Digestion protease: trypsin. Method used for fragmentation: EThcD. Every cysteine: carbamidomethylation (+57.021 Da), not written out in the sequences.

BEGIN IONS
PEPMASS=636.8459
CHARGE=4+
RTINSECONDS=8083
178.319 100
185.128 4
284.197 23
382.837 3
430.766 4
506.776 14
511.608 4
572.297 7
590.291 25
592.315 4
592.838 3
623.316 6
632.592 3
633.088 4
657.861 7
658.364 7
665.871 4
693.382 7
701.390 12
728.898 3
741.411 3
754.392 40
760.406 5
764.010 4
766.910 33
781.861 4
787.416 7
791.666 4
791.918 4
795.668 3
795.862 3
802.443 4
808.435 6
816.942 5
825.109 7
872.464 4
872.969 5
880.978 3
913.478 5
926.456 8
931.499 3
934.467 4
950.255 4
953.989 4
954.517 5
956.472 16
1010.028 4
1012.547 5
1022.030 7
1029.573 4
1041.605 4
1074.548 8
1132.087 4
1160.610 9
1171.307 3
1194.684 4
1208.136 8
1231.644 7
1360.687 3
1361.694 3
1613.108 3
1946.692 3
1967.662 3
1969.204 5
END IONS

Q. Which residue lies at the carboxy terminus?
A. K = lysine.

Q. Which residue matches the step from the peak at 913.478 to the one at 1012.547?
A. For a gap of 99.069, the match is valine (V), with residue mass 99.068.

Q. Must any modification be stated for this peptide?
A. No, nothing to report.

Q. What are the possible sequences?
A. ALVPEFQQVMAETPQGVLSKPFK (confidence 99%)

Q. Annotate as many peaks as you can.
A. 185.128 (b2), 284.197 (b3), 511.608 (y14^3), 592.838 (y11-NH3^2), 632.592 (precursor-NH3^4), 657.861 (z12^2), 658.364 (z12^2+i), 665.871 (y12^2), 693.382 (z13^2), 701.390 (y13^2), 754.392 (y20^3), 766.910 (y14^2), 787.416 (y21^3), 802.443 (c7), 808.435 (z15^2), 825.109 (y22^3), 872.464 (z16^2), 872.969 (z16^2+i), 913.478 (b8), 1010.028 (z18^2), 1012.547 (b9), 1029.573 (c9), 1074.548 (z19^2), 1160.610 (c10), 1208.136 (c22^2), 1231.644 (c11), 1360.687 (c12), 1361.694 (c12+i)

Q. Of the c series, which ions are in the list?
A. c7, c9, c10, c11, c12 and c22.

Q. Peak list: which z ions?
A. z12, z13, z15, z16, z18 and z19.